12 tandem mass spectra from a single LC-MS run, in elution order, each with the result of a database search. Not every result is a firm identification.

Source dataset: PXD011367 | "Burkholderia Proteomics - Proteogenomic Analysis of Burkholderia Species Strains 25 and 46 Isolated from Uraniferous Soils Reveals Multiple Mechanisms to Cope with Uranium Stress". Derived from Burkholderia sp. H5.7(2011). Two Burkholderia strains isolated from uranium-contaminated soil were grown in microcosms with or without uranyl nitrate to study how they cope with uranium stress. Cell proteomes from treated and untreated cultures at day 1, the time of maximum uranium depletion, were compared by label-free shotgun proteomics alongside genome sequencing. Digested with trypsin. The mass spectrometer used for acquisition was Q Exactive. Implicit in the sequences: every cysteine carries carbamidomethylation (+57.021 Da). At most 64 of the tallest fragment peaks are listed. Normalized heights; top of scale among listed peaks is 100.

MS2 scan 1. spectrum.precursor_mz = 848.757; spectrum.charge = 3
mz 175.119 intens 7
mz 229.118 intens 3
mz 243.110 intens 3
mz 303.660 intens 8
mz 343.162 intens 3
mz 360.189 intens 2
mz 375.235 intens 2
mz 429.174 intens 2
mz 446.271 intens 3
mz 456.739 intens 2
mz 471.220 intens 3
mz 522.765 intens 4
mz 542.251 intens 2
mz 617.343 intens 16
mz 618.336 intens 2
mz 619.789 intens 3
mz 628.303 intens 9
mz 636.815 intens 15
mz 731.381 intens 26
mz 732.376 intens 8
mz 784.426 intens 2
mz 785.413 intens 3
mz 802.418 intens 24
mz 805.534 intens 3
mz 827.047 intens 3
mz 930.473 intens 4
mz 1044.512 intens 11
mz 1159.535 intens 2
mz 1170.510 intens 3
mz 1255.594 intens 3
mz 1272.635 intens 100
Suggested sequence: no confident match
Precursor neutral mass: 2543.249 Da

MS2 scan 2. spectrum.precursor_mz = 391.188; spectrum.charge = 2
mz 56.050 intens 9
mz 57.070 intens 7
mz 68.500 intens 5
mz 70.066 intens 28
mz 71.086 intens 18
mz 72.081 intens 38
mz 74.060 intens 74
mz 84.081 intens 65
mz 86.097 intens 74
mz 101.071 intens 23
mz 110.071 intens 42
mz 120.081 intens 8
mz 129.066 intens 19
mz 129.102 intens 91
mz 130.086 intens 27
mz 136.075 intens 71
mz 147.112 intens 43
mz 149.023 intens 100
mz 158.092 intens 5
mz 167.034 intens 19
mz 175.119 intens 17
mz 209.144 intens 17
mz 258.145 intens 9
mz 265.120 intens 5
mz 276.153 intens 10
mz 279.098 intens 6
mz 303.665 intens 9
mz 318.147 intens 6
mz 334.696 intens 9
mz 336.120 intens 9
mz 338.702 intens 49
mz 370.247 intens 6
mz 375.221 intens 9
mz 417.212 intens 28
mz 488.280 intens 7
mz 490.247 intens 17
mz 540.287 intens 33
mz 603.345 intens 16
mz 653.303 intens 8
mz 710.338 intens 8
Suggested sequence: AGYDVEK
Conf.: 98%
Modified residues: none
Cleavages seen: 6 of 6
Protein: Large ribosomal subunit protein bL9 (rplI, A0A102HZM2)
Location: 105-111
Precursor neutral mass: 780.361 Da
Marked peaks:
immonium V	72.081
immonium K-NH3	84.081
a2	101.071
b2	129.066
y1-H2O	129.102
y1-NH3	130.086
immonium Y	136.075
y1	147.112
y2-H2O	258.145
y2	276.153
int(GYD)	336.120
y3	375.221
y4	490.247
y5	653.303
y6	710.338

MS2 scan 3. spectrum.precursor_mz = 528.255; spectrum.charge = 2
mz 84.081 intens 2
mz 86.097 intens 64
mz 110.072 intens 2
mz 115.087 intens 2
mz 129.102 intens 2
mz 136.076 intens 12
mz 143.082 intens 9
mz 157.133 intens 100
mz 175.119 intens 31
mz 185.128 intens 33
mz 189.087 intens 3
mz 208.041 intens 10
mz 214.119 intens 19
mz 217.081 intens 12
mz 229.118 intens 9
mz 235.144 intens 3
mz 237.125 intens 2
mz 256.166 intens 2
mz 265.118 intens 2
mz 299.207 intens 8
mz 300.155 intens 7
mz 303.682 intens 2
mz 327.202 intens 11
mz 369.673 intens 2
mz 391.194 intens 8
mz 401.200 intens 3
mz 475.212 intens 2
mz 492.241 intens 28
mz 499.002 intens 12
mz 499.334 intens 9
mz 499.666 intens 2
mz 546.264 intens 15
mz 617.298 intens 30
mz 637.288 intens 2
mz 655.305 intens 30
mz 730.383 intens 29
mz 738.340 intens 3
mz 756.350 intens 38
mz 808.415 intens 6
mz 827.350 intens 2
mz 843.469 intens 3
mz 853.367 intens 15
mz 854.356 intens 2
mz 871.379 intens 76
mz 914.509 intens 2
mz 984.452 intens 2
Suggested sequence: no confident match
Precursor neutral mass: 1054.495 Da
A peptide near this m/z would explain some peaks: AAAIIAGANER (2+, m/z 528.79): b2 143.082, y1 175.119, b3 214.119, b4 327.202, y5 546.264, y6 617.298, y7 730.383, y8 843.469, y9 914.509

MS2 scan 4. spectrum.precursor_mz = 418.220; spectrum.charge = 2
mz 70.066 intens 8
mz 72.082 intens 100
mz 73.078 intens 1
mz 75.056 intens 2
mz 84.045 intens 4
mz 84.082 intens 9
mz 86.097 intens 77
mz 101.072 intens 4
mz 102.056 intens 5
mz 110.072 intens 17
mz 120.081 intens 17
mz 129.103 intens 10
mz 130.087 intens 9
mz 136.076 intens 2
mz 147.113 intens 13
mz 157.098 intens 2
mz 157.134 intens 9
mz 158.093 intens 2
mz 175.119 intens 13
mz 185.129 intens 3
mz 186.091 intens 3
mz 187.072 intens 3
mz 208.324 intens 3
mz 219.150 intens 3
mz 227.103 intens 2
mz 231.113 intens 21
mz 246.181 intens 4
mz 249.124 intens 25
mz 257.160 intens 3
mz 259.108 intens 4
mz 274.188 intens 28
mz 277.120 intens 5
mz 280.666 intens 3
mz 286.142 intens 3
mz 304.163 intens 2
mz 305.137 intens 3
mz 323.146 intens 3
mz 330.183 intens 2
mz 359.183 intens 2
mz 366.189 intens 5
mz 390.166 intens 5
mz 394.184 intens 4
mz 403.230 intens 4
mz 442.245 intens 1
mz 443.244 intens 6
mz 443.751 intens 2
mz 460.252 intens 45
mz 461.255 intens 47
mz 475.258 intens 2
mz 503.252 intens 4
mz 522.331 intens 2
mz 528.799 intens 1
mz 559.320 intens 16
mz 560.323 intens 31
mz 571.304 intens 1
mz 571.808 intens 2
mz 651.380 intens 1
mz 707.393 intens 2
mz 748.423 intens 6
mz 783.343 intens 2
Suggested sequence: EFVGEVR
Conf.: 85%
Also possible: none of these, 15%
Modified residues: none
Cleavages seen: 5 of 6
Precursor neutral mass: 834.425 Da
Marked peaks:
immonium V	72.082
immonium E-H2O	84.045
a1	102.056
immonium F	120.081
int(VG-CO)	129.103
int(VG)	157.098
y1-NH3	158.093
y1	175.119
int(GE)	187.072
a2	249.124
y2-NH3	257.160
b2-H2O	259.108
y2	274.188
b2	277.120
int(VGE)	286.142
y3	403.230
y4-H2O	442.245
y4	460.252
y5	559.320

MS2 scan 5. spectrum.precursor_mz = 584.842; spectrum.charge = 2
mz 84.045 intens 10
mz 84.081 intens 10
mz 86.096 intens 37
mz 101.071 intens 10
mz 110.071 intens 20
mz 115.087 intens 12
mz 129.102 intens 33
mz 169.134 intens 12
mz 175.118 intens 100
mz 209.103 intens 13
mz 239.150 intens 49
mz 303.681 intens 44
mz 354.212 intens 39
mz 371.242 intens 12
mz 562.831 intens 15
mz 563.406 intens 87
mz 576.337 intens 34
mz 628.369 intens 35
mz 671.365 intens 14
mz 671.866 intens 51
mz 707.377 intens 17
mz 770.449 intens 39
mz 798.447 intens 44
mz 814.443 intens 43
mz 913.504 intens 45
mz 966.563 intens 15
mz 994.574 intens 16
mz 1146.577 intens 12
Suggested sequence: VRVGEGTVPVR
Conf.: 90%
Modified residues: none
Cleavages seen: 5 of 10
Protein: Phosphoenolpyruvate carboxylase (ppc, A0AA88Z659)
Location: 417-427
Precursor neutral mass: 1167.669 Da
Marked peaks:
immonium E-H2O	84.045
y1	175.118
b2-NH3	239.150
y3-NH3	354.212
y3	371.242
parent-NH3++	576.337
y6	628.369
a8	770.449
b8	798.447
y8	814.443
y9	913.504
b10	994.574

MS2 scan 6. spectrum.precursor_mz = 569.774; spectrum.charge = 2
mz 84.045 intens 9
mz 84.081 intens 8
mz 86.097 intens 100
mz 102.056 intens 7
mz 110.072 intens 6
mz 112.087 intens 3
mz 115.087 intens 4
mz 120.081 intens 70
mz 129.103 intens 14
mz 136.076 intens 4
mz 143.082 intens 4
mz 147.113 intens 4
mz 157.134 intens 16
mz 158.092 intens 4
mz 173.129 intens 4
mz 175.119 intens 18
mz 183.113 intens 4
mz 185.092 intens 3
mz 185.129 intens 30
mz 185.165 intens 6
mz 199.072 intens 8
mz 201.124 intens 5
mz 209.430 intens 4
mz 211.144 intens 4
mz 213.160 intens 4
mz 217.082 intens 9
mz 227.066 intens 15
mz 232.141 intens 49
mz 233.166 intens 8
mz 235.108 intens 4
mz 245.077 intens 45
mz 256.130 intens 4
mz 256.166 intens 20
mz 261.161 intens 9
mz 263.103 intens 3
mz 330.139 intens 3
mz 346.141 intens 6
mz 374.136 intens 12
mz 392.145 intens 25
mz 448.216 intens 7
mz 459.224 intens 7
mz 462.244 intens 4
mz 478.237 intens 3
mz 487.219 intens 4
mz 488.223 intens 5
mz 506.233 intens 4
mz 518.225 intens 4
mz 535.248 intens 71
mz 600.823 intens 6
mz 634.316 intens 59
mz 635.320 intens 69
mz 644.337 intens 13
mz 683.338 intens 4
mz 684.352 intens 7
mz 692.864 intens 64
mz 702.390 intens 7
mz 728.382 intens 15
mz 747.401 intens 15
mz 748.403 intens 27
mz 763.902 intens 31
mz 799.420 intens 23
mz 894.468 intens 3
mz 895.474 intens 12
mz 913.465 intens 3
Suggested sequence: no confident match
Precursor neutral mass: 1137.533 Da

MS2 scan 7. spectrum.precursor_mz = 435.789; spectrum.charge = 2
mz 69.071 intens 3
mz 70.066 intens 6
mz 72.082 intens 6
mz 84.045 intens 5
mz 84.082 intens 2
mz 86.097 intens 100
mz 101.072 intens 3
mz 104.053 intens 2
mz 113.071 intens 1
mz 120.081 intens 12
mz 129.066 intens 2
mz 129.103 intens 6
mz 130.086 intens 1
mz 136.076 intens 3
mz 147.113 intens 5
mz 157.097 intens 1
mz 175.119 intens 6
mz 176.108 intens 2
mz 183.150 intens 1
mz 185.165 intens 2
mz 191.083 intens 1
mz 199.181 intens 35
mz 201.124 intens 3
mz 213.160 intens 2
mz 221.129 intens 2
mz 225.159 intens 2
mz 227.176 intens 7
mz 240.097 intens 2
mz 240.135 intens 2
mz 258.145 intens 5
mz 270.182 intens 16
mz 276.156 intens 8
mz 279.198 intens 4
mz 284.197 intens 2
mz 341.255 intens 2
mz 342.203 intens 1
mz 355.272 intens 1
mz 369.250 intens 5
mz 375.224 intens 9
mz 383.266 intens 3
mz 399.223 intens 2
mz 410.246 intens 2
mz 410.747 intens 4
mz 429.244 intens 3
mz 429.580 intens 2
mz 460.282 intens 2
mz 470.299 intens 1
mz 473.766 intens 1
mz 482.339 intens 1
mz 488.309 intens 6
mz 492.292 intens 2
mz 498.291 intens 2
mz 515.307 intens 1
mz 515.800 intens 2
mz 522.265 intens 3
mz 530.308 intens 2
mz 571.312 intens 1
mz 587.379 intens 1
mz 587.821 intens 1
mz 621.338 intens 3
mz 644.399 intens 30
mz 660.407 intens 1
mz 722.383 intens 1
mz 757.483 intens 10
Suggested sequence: ILGVLVEK
Conf.: 98%
Modified residues: none
Cleavages seen: 7 of 7
Precursor neutral mass: 869.563 Da
Marked peaks:
immonium V	72.082
immonium E-H2O	84.045
immonium K-NH3	84.082
immonium L/I	86.097
y1-H2O	129.103
y1-NH3	130.086
y1	147.113
int(GV)	157.097
int(VL-CO)	185.165
a2	199.181
int(VL)	213.160
b2	227.176
y2-H2O	258.145
int(LGV)	270.182
y2	276.156
b3	284.197
int(LVE)	342.203
a4	355.272
int(GVLV)	369.250
y3	375.224
b4	383.266
y4-H2O	470.299
y4	488.309
y5	587.379
y6	644.399
y7	757.483

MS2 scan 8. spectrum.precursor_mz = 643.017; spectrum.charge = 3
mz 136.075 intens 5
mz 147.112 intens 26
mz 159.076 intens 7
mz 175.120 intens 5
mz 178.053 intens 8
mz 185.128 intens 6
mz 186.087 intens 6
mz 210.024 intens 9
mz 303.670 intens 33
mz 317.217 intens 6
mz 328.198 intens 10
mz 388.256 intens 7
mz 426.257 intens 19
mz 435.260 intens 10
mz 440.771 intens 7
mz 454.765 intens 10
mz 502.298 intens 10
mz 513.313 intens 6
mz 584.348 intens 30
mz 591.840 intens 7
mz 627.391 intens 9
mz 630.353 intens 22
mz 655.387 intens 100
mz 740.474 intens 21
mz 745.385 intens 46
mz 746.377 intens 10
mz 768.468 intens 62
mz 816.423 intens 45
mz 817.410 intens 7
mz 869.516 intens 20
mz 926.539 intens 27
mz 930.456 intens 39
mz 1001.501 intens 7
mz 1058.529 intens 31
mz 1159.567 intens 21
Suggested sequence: ARKIGEASLAALGAWCPR
Conf.: 60%
Also possible: none of these, 40%
Precursor neutral mass: 1926.029 Da
Marked peaks:
y1	175.120
b6++	328.198
b9-H2O++	454.765
a6	627.391
b6	655.387
b9	926.539
y8	930.456
y9	1001.501

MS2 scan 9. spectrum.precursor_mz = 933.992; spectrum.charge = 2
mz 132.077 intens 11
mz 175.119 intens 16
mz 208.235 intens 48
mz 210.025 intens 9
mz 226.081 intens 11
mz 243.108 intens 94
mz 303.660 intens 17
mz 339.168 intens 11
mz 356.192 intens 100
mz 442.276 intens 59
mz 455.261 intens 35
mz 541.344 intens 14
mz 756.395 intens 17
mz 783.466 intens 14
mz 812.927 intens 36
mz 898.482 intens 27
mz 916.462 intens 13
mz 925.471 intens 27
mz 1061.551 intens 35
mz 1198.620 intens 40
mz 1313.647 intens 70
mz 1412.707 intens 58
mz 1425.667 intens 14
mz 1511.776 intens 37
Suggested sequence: no reliable match
Precursor neutral mass: 1865.969 Da

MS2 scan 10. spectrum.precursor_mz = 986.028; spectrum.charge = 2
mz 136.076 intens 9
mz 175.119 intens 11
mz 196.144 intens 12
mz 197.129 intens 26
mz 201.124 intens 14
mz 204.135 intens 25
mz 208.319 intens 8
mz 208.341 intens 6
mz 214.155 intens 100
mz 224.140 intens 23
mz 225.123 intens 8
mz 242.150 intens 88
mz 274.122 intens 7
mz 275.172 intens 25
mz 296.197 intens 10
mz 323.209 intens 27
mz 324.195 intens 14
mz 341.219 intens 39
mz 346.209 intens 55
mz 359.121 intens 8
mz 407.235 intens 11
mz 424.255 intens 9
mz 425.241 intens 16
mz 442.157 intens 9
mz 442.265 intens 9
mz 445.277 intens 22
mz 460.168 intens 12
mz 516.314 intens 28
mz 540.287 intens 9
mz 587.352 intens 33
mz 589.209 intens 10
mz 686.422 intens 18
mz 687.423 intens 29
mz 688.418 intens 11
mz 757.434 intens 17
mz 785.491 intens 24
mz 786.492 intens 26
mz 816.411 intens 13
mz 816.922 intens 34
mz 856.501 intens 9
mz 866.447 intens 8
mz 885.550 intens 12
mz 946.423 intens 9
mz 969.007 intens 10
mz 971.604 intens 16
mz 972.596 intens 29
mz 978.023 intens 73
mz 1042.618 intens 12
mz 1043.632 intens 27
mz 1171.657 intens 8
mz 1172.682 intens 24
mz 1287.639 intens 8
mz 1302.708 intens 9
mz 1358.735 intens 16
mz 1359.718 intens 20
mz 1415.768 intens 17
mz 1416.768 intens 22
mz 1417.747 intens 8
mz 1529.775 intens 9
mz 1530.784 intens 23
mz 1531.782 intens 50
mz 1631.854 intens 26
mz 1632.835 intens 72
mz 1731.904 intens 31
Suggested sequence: not identified
Precursor neutral mass: 1970.041 Da

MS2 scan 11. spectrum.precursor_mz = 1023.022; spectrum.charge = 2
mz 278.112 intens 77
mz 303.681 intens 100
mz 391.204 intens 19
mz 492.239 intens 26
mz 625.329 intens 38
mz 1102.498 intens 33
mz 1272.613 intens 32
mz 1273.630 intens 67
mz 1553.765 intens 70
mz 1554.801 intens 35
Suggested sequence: SVSAFAPIAAPTRCPWGEK
Conf.: 60%
Also possible: none of these, 40%
Precursor neutral mass: 2044.029 Da
Marked peaks:
b5	492.239
y11	1272.613
y14	1553.765

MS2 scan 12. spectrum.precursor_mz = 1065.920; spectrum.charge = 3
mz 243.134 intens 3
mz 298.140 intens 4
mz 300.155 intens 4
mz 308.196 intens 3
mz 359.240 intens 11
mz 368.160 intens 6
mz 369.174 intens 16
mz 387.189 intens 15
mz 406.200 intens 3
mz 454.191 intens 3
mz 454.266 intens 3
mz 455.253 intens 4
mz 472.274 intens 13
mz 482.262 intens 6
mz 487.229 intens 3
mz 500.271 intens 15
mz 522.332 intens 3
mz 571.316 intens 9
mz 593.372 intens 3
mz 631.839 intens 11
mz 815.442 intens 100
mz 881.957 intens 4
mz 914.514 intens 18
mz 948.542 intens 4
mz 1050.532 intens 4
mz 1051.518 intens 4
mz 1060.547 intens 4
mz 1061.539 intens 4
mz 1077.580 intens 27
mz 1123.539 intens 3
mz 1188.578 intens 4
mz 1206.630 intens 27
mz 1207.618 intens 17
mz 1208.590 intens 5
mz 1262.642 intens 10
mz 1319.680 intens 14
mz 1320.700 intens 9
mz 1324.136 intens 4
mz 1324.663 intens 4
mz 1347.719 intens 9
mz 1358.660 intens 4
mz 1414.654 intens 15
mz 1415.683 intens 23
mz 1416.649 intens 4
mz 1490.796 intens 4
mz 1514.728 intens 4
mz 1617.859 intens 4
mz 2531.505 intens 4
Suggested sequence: unidentified
Precursor neutral mass: 3194.738 Da